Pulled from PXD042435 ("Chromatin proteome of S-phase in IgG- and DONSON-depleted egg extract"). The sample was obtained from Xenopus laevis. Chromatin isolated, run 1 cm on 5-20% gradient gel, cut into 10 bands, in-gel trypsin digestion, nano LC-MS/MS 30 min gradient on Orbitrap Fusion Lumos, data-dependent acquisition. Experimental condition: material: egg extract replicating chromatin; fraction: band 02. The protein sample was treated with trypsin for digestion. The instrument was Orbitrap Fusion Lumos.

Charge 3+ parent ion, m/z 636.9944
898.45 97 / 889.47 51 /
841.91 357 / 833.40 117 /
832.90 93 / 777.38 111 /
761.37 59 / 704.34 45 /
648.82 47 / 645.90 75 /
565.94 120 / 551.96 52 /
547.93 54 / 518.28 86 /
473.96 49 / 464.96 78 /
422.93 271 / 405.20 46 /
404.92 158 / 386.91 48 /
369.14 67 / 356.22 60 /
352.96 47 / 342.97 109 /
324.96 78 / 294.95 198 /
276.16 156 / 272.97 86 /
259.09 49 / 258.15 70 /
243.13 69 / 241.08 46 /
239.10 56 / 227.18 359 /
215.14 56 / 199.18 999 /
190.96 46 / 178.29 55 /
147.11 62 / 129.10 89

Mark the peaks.
129.10: y1-H2O
147.11: y1
199.18: a2
215.14: int LE-CO
227.18: b2
241.08: int EE-H2O
243.13: int LE
258.15: y2-H2O
259.09: int EE
276.16: y2
356.22: b3
405.20: y3
518.28: y4
761.37: y6
777.38: y13^2+
832.90: y14-H2O^2+
833.40: y14-NH3^2+
841.91: y14^2+
889.47: y7
898.45: y15^2+

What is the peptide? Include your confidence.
{"LLEEQAAQHKQDIEEK": "very strong"}

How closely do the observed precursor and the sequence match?
m/z (calc) = 636.9936; error = +1.3 ppm.